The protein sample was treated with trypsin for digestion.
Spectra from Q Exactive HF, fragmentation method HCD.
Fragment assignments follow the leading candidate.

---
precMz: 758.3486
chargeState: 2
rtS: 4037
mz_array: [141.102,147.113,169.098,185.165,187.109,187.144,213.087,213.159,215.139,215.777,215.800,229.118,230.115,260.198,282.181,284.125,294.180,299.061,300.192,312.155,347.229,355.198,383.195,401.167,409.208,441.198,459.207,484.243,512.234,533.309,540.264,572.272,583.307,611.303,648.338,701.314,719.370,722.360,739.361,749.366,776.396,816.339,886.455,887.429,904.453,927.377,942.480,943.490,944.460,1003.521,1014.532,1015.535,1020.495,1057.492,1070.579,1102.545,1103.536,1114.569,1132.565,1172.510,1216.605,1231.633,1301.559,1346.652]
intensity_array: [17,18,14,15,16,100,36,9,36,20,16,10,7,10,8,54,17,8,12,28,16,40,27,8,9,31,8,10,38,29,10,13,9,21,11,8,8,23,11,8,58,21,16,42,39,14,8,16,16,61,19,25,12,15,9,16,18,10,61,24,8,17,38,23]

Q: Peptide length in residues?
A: 12 residues.

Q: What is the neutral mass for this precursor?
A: A neutral mass of 1514.683 Da follows from (m/z − 1.00728) × 2.

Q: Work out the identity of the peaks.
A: 147.113 y1 +K, 294.180 y2 +F, 409.208 y3 +D, 572.272 y4 +Y, 701.314 y5 +E, 816.339 y6 +D, 1057.492 y8 +LQ, 1172.510 y9 +D, 1301.559 y10 +E, 215.139 b2 +TL, 459.207 b4 +ED, 441.198 b4-H2O, 187.144 a2

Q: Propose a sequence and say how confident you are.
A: {"TLEDLQDEYDFK": "99%"}
Probable co-eluting peptide: APDVEVQGADWSLK/2 at m/z 757.88, with 169.098 b2, 260.198 y2, 284.125 b3, 347.229 y3, 383.195 b4, 512.234 b5, 533.309 y4, 611.303 b6, 648.338 y5, 719.370 y6, 739.361 b7, 776.396 y7, 904.453 y8, 1003.521 y9, 1132.565 y10, 1231.633 y11, 1346.652 y12